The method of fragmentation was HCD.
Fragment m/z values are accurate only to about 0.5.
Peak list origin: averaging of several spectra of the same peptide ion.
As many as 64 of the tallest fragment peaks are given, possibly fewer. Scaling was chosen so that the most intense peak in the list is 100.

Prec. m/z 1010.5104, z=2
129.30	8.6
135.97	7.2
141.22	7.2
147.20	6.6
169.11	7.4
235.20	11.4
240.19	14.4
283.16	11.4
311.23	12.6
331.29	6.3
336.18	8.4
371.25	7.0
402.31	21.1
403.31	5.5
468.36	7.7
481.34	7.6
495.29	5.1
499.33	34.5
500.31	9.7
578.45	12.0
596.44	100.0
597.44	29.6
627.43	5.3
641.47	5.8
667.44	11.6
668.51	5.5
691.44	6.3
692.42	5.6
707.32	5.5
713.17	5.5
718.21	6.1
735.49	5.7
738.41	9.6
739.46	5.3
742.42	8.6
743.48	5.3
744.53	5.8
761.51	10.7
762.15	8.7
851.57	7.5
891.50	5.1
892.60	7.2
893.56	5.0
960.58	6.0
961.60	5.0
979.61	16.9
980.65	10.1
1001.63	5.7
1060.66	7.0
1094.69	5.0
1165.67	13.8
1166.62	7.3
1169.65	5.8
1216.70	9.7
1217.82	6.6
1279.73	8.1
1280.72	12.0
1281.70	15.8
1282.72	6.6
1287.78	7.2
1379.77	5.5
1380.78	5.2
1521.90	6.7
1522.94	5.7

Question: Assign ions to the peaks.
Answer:
147.20 y(1) +K
402.31 y(4) +PGT
499.33 y(5) +P
596.44 y(6) +P
667.44 y(7) +A
738.41 y(8) +A
851.57 y(9) +I
979.61 y(11) +GA
1165.67 y(12) +W
169.11 b(2) +PA
240.19 b(3) +A
311.23 b(4) +A
627.43 b(7) +NSD
742.42 b(8) +D
1169.65 b(12)
1521.90 b(16)
129.30 y(1)-H2O
578.45 y(6)-H2O
495.29 b(6)-NH3
141.22 a(2)
283.16 a(4)
1001.63 prec-H2O++
403.31 y(4) 13C
500.31 y(5) 13C
597.44 y(6) 13C
668.51 y(7) 13C
739.46 y(8) 13C
743.48 b(8) 13C
980.65 y(11) 13C
1166.62 y(12) 13C
1522.94 b(16) 13C

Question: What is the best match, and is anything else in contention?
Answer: PAAANSDDLWGAIAAPPPGTK
Confidence in the match: 0.99
Alternatives: n/a

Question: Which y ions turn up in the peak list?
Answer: y1, y4, y5, y6, y7, y8, y9, y11 and y12.

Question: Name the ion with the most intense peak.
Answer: m/z 596.44, ion y(6), the last 6 residues (PPPGTK), charge 1+.